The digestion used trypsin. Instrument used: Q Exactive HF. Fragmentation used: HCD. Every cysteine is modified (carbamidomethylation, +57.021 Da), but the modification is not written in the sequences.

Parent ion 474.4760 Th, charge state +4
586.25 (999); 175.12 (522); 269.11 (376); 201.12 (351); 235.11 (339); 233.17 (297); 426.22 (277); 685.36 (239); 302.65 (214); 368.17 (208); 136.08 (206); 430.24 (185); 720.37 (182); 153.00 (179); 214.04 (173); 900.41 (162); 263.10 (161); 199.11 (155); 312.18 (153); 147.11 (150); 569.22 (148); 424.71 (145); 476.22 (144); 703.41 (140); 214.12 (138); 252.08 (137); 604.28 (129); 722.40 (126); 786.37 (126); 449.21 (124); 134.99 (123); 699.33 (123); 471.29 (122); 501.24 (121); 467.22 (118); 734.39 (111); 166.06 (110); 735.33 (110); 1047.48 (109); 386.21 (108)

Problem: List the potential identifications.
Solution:
* MHESLHLFNSICNHR	0.99

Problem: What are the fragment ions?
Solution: y4+ (586.25) | y1+ (175.12) | b2+ (269.11) | int(SL) (201.12) | y3+ (426.22) | b6++ (368.17) | y7+ (900.41) | y2+ (312.18) | y4-NH3+ (569.22) | b7++ (424.71) | y6+ (786.37) | y5+ (699.33) | int(HESL) (467.22) | b6+ (735.33) | y8+ (1047.48)

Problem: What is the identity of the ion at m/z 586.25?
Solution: m/z: 586.25 | Ion: y4+ | Description: the last 4 residues (CNHR), charge 1+

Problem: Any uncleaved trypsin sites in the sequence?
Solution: No missed sites.

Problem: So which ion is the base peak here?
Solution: The annotation at m/z 586.25 is y4+, which stands for the last 4 residues (CNHR), charge 1+.

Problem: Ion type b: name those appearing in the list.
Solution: b2, b6 and b7.